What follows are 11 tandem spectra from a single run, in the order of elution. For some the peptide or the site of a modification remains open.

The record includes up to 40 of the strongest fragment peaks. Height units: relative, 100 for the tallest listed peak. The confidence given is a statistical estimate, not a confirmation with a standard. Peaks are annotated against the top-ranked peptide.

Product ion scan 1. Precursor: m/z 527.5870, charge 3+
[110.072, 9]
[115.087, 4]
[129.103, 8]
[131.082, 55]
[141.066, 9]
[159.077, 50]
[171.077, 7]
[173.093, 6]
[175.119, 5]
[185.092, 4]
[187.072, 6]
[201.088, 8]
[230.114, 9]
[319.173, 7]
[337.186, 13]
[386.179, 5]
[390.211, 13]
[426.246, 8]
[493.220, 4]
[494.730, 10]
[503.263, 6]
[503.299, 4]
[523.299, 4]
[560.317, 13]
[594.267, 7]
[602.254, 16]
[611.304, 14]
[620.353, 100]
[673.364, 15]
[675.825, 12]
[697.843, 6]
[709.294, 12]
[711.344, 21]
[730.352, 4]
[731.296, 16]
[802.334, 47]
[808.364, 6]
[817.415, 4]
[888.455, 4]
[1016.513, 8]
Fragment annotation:
175.119 y(1)
319.173 y(3)
390.211 y(4)
503.299 y(5)
560.317 y(6)
673.364 y(7)
337.186 y(7)++
817.415 y(9)
888.455 y(10)
1016.513 y(12)
697.843 y(16)++
187.072 b(2)
159.077 a(2)
110.072 immonium H
Match: GEP[+15.9949]GAHGAAGSP[+15.9949]GLAGSR
Certainty: more likely than not, 70%
Neutral mass: 1579.739 Da

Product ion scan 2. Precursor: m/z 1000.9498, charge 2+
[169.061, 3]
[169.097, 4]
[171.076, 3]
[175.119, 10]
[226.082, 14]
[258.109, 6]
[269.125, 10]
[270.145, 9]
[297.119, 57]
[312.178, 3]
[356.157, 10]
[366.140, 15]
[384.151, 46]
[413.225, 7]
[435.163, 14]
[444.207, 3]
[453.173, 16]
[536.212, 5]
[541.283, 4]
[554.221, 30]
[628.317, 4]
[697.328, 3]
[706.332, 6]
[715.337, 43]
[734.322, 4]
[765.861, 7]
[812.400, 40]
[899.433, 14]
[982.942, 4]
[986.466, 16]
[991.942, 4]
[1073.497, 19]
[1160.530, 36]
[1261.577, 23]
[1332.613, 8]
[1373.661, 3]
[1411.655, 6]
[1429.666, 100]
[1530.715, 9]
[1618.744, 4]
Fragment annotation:
175.119 y(1)
312.178 y(2)
413.225 y(3)
541.283 y(4)
628.317 y(5)
812.400 y(7)
899.433 y(8)
986.466 y(9)
1073.497 y(10)
1160.530 y(11)
1261.577 y(12)
1332.613 y(13)
1429.666 y(14)
1530.715 y(15)
765.861 y(15)++
169.061 b(2)
226.082 b(3)
297.119 b(4)
384.151 b(5)
1411.655 y(14)-H2O
706.332 y(14)-H2O++
366.140 b(5)-H2O
453.173 b(6)-H2O
554.221 b(7)-H2O
269.125 a(4)
356.157 a(5)
991.942 precursor-H2O++
169.097 internal PA
270.145 internal TPA
444.207 internal PATSS
Match: AN[-17.0265]GASSTPATSSSSPSSQTHR
Certainty: more likely than not, 70%
Neutral mass: 1999.885 Da

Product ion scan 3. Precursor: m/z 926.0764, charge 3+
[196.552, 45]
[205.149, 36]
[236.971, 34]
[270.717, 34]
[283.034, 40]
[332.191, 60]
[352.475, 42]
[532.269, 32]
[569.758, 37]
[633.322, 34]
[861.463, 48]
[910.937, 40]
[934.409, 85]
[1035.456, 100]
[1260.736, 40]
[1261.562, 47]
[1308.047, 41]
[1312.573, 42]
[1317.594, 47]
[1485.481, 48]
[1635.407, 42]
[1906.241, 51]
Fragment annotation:
332.191 y(3)
532.269 y(5)
633.322 y(6)
934.409 y(9)
1035.456 y(10)
1317.594 y(13)
1312.573 b(13)-H2O
Match: SPEQGEVTQTEGSEGPQTN[+0.9840]GETAEGQK
Certainty: about even, 55%
Neutral mass: 2775.207 Da

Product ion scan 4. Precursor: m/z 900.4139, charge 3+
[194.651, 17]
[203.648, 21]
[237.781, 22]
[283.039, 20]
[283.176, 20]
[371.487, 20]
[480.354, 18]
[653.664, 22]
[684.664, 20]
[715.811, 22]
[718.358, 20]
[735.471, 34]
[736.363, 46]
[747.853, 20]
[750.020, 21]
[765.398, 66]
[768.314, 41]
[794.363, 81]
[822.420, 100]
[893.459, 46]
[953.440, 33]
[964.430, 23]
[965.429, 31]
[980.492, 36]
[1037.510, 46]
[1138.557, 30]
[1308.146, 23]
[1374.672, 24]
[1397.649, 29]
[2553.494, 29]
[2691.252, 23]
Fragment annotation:
765.398 y(8)
822.420 y(9)
893.459 y(10)
980.492 y(11)
1037.510 y(12)
1138.557 y(13)
1397.649 y(16)
747.853 y(17)++
953.440 y(22)++
794.363 b(8)
964.430 b(10)
Match: GHP[+15.9949]GLQGMP[+15.9949]GPSGPSGDTGSAGPNGPAGPR
Certainty: less likely, 35%
Runners-up: GHPGLQGM[+15.9949]P[+15.9949]GPSGPSGDTGSAGPNGPAGPR - less likely, 5%
The peaks do not settle the modification site.
Neutral mass: 2698.220 Da

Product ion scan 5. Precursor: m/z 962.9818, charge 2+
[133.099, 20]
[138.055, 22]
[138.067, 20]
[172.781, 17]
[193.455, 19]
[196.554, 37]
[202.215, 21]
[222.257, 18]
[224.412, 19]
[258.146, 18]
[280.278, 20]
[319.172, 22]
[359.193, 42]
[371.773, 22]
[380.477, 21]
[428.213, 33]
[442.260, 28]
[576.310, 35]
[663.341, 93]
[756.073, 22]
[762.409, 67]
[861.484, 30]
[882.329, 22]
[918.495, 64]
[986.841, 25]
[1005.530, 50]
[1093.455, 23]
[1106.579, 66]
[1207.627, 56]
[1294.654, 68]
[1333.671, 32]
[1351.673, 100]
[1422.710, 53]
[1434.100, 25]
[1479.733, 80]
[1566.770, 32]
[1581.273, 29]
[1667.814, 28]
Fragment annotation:
918.495 y(9)
1479.733 y(15)
1566.770 y(16)
1667.814 y(17)
258.146 b(3)
359.193 b(4)
428.213 b(5)-H2O
Match: GSITSTTNSGTLSSAADAKR
Certainty: about even, 60%
Neutral mass: 1923.949 Da

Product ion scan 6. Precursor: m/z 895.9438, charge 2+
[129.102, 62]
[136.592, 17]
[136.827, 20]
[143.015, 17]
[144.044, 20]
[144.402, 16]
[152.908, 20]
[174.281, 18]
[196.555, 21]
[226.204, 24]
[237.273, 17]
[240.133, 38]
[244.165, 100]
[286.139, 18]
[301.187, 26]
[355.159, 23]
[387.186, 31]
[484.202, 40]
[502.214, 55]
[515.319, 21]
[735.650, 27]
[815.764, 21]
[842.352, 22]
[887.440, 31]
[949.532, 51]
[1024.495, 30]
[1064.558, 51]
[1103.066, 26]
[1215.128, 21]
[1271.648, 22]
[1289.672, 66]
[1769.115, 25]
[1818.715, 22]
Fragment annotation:
244.165 y(2)
515.319 y(5)
949.532 y(9)
1064.558 y(10)
1289.672 y(12)
387.186 b(3)
502.214 b(4)
842.352 b(7)
129.102 y(1)-H2O
240.133 b(2)-H2O
484.202 b(4)-H2O
Match: EKEDPQN[+0.9840]GTYIGLTPK
Certainty: highly likely, 90%
Molecular formula: C78H123N19O29
Intensity explained: 53%
Protein match: Lysosome membrane protein 2-like (LOC115592573, A0A671V3F1)
Neutral mass: 1789.873 Da

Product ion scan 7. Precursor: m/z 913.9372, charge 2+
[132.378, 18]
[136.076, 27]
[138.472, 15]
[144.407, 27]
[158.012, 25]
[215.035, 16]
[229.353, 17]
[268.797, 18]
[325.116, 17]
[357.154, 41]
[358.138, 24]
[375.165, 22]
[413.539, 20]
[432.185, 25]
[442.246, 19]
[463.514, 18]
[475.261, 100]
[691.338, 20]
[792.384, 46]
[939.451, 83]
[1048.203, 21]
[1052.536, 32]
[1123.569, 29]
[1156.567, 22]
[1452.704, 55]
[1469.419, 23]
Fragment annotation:
475.261 y(5)
691.338 y(7)
792.384 y(8)
939.451 y(9)
1052.536 y(10)
1123.569 y(11)
1452.704 y(15)
375.165 b(3)
432.185 b(4)
357.154 b(3)-H2O
358.138 b(3)-NH3
136.076 immonium Y
Match: NPYGNGTAIFTTN[+0.9840]GATAR
Certainty: highly likely, 90%
Molecular formula: C78H119N23O28
Intensity explained: 65%
Protein match: Methylmalonate-semialdehyde/malonate-semialdehyde dehydrogenase [acylating], mitochondrial (ALDH6A1, A0A671UE45)
Neutral mass: 1825.860 Da

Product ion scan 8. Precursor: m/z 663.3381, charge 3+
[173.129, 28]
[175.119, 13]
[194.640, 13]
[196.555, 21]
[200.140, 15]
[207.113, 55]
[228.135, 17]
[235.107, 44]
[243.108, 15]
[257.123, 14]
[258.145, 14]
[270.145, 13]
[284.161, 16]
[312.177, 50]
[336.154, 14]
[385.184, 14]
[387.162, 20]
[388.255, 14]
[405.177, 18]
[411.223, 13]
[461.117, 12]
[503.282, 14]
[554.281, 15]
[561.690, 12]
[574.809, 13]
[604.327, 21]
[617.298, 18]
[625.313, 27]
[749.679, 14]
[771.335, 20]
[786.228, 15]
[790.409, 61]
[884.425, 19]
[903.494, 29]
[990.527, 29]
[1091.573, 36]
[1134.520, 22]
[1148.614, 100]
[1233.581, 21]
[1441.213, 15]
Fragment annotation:
175.119 y(1)
312.177 y(2)
771.335 y(6)
884.425 y(7)
1134.520 y(9)
1233.581 y(10)
617.298 y(10)++
257.123 b(3)
385.184 b(4)
258.145 internal LSG
Match: AGQQLSGIVSYLNETDHR
Certainty: highly likely, 90%
Molecular formula: C84H134N26O30
Intensity explained: 22%
Protein match: Acyl-coenzyme A oxidase (ACOX1, A0A671YGZ3)
Neutral mass: 1986.992 Da

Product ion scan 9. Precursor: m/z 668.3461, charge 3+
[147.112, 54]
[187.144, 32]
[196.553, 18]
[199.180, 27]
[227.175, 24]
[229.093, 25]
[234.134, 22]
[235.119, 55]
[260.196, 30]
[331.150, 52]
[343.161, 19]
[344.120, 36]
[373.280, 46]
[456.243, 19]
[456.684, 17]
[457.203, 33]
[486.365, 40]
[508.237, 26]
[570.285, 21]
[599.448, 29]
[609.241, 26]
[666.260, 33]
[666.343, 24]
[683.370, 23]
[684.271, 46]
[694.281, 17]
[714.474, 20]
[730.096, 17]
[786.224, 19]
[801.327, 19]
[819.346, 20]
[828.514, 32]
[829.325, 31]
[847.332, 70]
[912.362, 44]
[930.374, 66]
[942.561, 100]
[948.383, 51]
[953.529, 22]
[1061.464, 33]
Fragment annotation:
147.112 y(1)
260.196 y(2)
373.280 y(3)
187.144 y(3)++
486.365 y(4)
599.448 y(5)
714.474 y(6)
828.514 y(7)
942.561 y(8)
235.119 b(2)
684.271 b(6)
847.332 b(7)
948.383 b(8)
1061.464 b(9)
331.150 b(3)-H2O
609.241 b(5)-H2O
666.260 b(6)-H2O
829.325 b(7)-H2O
930.374 b(8)-H2O
694.281 b(12)-NH3++
199.180 internal IL-CO
227.175 internal IL
229.093 internal NN
343.161 internal NDI
344.120 internal NND
456.243 internal NDIL
457.203 internal INND
Match: HPNYN[+0.9840]GYTINNDILLIK
Certainty: highly likely, 95%
Molecular formula: C91H139N23O28
Intensity explained: 78%
Neutral mass: 2002.016 Da

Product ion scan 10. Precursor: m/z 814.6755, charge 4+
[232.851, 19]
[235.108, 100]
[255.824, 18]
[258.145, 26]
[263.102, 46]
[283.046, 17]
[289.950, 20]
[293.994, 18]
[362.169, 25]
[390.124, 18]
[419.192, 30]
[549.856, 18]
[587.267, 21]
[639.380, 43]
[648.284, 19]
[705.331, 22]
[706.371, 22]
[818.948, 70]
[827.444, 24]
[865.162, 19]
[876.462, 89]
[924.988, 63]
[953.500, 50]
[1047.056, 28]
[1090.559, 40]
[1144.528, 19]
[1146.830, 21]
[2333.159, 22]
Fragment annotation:
818.948 y(14)++
876.462 y(15)++
924.988 y(16)++
953.500 y(17)++
263.102 b(2)
362.169 b(3)
419.192 b(4)
235.108 a(2)
258.145 internal GLS
Match: DFVGLSFPTISSVGPN[+0.9840]GAIIHYRPLPETNR
Certainty: about even, 60%
Neutral mass: 3254.673 Da

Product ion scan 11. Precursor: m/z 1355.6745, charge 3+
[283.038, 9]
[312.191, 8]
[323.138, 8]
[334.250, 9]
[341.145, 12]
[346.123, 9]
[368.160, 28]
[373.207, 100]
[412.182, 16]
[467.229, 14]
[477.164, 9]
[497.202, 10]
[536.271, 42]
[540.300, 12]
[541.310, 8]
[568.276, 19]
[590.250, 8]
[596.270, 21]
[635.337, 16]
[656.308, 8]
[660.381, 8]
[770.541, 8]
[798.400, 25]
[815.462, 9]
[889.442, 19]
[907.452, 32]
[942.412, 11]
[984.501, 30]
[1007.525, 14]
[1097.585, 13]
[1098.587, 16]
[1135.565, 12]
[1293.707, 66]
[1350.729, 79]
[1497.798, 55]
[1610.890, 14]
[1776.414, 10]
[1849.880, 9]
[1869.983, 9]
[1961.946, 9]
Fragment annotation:
373.207 y(3)
536.271 y(4)
635.337 y(5)
798.400 y(6)
984.501 y(8)
1097.585 y(9)
1293.707 y(11)
1350.729 y(12)
1497.798 y(13)
1610.890 y(14)
368.160 b(3)
467.229 b(4)
596.270 b(5)
907.452 b(8)
1135.565 b(10)
889.442 b(8)-H2O
568.276 a(5)
312.191 internal PTI
341.145 internal DPQ
346.123 internal SEE
412.182 internal PQDA
540.300 internal PTIVE
1098.587 y(9) isotope
Match: GYFVEPTIVETSDPQDAIM[+15.9949]SEEIFGPVLSVYVYPEK
Certainty: more likely than not, 70%
Runners-up: GYFVEPTIVETSDP[+15.9949]QDAIMSEEIFGPVLSVYVYPEK - less likely, 20%
The peaks do not settle the modification site.
Protein match: L-glutamate gamma-semialdehyde dehydrogenase (ALDH4A1, A0A671VPN3)
Neutral mass: 4064.002 Da

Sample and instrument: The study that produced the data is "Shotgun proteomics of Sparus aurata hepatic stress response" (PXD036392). Sample origin: Sparus aurata. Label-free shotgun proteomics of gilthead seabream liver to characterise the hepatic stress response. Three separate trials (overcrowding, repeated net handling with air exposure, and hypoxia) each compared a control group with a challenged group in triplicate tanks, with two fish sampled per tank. Cleavage enzyme: trypsin. Spectra from Q Exactive.